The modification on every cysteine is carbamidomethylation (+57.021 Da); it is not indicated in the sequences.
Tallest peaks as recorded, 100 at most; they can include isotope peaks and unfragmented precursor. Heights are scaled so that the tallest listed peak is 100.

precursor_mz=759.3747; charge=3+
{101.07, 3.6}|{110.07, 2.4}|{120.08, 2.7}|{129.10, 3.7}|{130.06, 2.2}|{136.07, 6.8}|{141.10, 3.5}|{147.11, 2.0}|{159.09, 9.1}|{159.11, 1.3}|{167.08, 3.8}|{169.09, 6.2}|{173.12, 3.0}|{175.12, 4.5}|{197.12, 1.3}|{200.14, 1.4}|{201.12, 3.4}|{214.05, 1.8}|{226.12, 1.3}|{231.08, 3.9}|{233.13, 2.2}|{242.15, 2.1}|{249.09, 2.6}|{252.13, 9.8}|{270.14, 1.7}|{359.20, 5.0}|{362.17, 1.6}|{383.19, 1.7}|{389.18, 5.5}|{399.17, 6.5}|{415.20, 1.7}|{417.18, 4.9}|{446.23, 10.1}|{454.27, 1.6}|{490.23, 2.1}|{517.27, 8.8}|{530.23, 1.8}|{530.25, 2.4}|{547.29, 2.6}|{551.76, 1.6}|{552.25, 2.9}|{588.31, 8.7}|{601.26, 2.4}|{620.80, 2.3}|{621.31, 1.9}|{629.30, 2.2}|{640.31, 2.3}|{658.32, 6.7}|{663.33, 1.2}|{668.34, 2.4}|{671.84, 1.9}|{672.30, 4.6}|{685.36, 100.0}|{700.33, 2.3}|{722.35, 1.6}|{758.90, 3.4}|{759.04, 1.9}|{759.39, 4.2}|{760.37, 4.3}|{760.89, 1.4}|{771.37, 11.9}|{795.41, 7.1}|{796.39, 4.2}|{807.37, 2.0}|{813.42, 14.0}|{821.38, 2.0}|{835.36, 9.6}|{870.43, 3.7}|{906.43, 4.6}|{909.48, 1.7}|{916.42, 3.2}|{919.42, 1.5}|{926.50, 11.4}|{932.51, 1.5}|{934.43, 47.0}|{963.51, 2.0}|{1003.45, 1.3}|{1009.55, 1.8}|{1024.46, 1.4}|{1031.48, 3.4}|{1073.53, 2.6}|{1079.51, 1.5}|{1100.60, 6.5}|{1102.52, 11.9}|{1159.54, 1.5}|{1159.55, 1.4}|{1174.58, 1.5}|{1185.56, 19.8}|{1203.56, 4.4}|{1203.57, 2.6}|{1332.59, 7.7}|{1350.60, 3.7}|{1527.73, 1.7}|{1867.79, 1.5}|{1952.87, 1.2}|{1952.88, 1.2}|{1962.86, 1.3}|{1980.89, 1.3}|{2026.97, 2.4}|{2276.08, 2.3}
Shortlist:
#1 VPDGIM[+15.9949]AAYPATM[+15.9949]LQPAASPSR (99%)
Modifications: oxidation on M6 and oxidation on M13 | Chemical formula: C98H158N26O32S2 | Mass error: +2.0 ppm | Bond coverage: 14 of 21 | Protein match: Hormone-sensitive lipase (LIPE, Q05469) | Position in protein: 745-766 | Organism: Homo sapiens | Precursor neutral mass: 2275.102 Da | Residues whose order the peaks leave open: V1-M6, P20-R22
Marked peaks: 101.07 Imm-Q, 141.10 PA-CO internal, 169.09 PA internal, 226.12 QP internal, 231.08 TM[+15.9949]-H2O internal, 242.15 LQ internal, 249.09 TM[+15.9949] internal, 252.13 PAT-H2O internal, 270.14 PAT internal, 359.20 y(3)+, 362.17 TM[+15.9949]L internal, 383.19 PDGI internal, 389.18 M[+15.9949]LQ internal, 417.18 PATM[+15.9949] internal, 446.23 y(4)+, 490.23 TM[+15.9949]LQ internal, 517.27 y(5)+, 530.23 PDGIM[+15.9949] internal, 588.31 y(6)+, 601.26 PDGIM[+15.9949]A internal, 629.30 b(6)+, 658.32 PATM[+15.9949]LQ internal, 668.34 y(7)-NH3+, 671.84 y(13)++, 685.36 y(7)+, 700.33 b(7)+, 771.37 b(8)+, 795.41 y(8)-H2O+, 796.39 y(8)-NH3+, 813.42 y(8)+, 870.43 b(9)-CH4SO+, 906.43 a(9)+, 909.48 y(9)-NH3+, 916.42 b(9)-H2O+, 926.50 y(9)+, 934.43 b(9)+, 1009.55 y(10)-CH4SO+, 1031.48 b(10)+, 1073.53 y(10)+, 1102.52 b(11)+, 1174.58 y(11)+, 1185.56 b(12)-H2O+, 1203.57 b(12)+, 1332.59 b(13)-H2O+, 1350.60 b(13)+, 1527.73 b(15)-CH4SO+, 2276.08 precursor+

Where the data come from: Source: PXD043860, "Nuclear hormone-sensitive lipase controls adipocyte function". The sample derives from Homo sapiens. Peptides were produced with trypsin as the protease. Spectra were acquired on Q Exactive. Fragment peaks have been charge-reduced to 1+ wherever their charge could be determined.